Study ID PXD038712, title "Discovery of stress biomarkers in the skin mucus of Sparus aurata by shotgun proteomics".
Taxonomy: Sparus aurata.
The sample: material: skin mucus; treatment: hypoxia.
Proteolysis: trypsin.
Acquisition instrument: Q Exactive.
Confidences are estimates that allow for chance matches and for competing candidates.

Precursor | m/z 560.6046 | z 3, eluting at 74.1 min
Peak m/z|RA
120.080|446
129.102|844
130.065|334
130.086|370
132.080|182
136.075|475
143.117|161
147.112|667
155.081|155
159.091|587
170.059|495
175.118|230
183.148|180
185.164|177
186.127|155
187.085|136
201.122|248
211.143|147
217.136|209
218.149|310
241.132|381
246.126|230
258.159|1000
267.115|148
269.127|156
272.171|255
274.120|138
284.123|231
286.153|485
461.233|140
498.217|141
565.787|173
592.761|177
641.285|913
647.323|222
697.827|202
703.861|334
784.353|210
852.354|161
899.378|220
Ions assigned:
  129.102 y1-H2O
  130.086 y1-NH3
  147.112 y1
  155.081 internal-PG
  159.091 immonium W
  183.148 internal-LP-CO
  201.122 y2-NH3
  211.143 internal-LP
  218.149 y2
  258.159 a2
  284.123 internal-PGE
  286.153 b2
  461.233 y4
  498.217 internal-PGEVD
  592.761 y11++
  641.285 y12++
  697.827 y13++
  784.353 y7
  899.378 y8
Match: WVLPGEVDHADNEAK [secure]
PTMs: none; Formula: C74H110N20O25; Calculated mass: 1678.7951 Da; Bond coverage: 8 of 14; Protein's organism: Sparus aurata; Stretches of unproven order: W1-V2, G5-V7, H9-D11, N12-E13